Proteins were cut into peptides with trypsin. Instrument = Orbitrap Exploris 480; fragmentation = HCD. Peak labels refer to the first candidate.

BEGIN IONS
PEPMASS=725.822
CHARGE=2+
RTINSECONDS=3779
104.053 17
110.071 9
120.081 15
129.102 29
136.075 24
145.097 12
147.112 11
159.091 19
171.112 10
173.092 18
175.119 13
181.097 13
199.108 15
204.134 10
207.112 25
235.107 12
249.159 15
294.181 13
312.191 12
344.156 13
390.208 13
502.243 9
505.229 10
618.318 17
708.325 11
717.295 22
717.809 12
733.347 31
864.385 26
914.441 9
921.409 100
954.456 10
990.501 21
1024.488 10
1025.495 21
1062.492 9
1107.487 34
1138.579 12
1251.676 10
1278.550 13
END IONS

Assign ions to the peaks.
{"921.409": "y8", "1107.487": "y9", "733.347": "y6", "864.385": "y7", "159.091": "immonium W", "173.092": "b2", "618.318": "y5", "104.053": "immonium M", "175.119": "y1", "1278.550": "y11", "344.156": "b4", "390.208": "y3", "145.097": "a2"}

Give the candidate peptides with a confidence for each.
ATGNWGMDLDNTR (confidence 99%)